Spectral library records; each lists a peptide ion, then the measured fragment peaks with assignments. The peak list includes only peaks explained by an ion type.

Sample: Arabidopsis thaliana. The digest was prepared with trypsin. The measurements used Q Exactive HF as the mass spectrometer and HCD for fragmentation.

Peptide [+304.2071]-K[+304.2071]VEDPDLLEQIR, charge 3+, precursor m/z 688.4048
101.072  0.035 = imm Q
102.055  0.051 = imm E
158.092  0.058 = y1-NH3
175.119  0.264 = y1
213.087  0.051 = internal DP
271.177  0.038 = y2-NH3
288.203  0.031 = y2
305.214  0.141 = intact tag
326.172  0.058 = internal PDL
369.262  0.061 = b1^2+
416.261  0.142 = y3
483.318  0.041 = b3^2+
540.832  0.319 = b4^2+
545.305  0.040 = y4
646.871  0.169 = b6^2+
658.389  0.036 = y5
696.356  0.030 = internal PDLLEQ
703.413  0.087 = b7^2+
771.472  0.457 = y6
966.527  0.035 = y8-NH3
983.551  1.000 = y8
1098.578  0.041 = y9
1227.622  0.029 = y10
1326.692  0.039 = y11
Conf.: 0.99

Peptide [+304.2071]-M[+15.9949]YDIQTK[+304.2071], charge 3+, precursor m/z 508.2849
101.071  0.257 = imm Q
136.076  0.905 = imm Y
279.098  0.190 = internal YD
305.214  0.363 = intact tag
331.712  0.107 = y3-H2O^2+
388.251  0.232 = y4-H2O^2+
451.320  0.978 = y1
452.250  1.000 = b1
534.358  0.039 = y2-H2O
551.315  0.086 = b2-CH4SO
552.368  0.610 = y2
587.316  0.064 = a2
615.313  0.234 = b2
662.414  0.073 = y3-H2O
663.400  0.187 = y3-NH3
666.342  0.907 = b3-CH4SO
680.427  0.121 = y3
730.340  0.716 = b3
779.426  0.061 = b4-CH4SO
843.423  0.052 = b4
Conf.: 0.99

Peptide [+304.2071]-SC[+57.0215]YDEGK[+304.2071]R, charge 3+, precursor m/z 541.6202
102.056  0.088 = imm E
112.087  0.195 = imm R-NH3
136.076  0.304 = imm Y
158.093  0.208 = y1-NH3
175.119  1.000 = y1
305.214  0.709 = intact tag
332.726  0.166 = y3^2+
392.246  0.175 = b1
397.246  0.574 = y4^2+
552.278  0.195 = b2
830.368  0.358 = b4
Conf.: 0.99

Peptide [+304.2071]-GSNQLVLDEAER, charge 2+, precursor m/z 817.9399
112.087  0.074 = imm R-NH3
158.091  0.100 = y1-NH3
173.091  0.036 = internal EA-CO
175.119  0.566 = y1
201.086  0.046 = internal EA
287.133  0.060 = y2-NH3
305.212  0.110 = intact tag
316.112  0.043 = internal DEA
362.234  0.082 = b1
375.198  0.242 = y3
486.226  0.086 = y4-H2O
504.241  1.000 = y4
563.307  0.069 = b3
602.237  0.047 = y5-NH3
619.266  0.114 = y5
691.368  0.298 = b4
732.349  0.112 = y6
776.459  0.039 = a5
804.451  0.263 = b5
808.931  0.050 = parent-H2O^2+
809.426  0.084 = parent-NH3^2+
831.422  0.079 = y7
903.520  0.204 = b6
944.507  0.121 = y8
1016.610  0.061 = b7
1072.569  0.048 = y9
1131.628  0.143 = b8
1186.613  0.047 = y10
1260.695  0.035 = b9
1273.650  0.054 = y11
Conf.: 0.99